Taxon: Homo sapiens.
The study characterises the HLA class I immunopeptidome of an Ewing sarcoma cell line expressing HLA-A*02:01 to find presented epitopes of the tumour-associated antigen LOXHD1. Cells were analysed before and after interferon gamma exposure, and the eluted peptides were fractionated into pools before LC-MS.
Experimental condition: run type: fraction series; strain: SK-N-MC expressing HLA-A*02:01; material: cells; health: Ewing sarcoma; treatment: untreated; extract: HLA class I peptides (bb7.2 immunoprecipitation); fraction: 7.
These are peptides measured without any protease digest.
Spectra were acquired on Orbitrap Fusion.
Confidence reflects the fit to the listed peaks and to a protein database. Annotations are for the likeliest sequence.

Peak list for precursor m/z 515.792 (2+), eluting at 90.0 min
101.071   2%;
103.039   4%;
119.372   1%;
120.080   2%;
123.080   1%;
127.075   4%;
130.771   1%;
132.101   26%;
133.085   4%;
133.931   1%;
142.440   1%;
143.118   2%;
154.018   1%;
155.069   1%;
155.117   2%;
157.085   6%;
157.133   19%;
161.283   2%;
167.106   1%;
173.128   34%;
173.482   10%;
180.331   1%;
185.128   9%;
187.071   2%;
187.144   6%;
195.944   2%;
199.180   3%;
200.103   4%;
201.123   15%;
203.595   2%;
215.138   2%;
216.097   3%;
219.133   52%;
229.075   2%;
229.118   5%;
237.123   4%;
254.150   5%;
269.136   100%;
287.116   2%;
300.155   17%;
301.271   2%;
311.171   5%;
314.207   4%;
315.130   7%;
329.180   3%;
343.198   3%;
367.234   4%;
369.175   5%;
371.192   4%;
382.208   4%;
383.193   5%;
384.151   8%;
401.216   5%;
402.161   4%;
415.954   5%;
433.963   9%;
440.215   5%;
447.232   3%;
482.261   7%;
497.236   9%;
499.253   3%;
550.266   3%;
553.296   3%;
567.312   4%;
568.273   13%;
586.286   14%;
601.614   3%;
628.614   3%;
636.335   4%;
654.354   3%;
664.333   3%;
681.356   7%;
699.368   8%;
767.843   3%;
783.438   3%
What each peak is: y1+ at 132.101, y2+ at 219.133, b2+ at 185.128, b3+ at 300.155, b4+ at 371.192, b5+ at 499.253, b6+ at 586.286, b7+ at 699.368, y2-H2O+ at 201.123, y3-H2O+ at 314.207, b6-H2O+ at 568.273, b7-H2O+ at 681.356, a2+ at 157.133, a4+ at 343.198, int(QSL-H2O) at 311.171, int(DAQ) at 315.130, int(QSL) at 329.180, int(DAQS) at 402.161, imm(Q) at 101.071
Best hit: ALDAQSLISI
Assignment confidence: high
Runners-up: none
Elemental formula: C45H79N11O16
Theoretical neutral mass: 1029.5706 Da
Bond coverage: 8 of 9
Protein: Immediate early response gene 5-like protein (IER5L, Q5T953)
Precursor neutral mass: 1029.569 Da
Order not shown by the fragments: A1-L2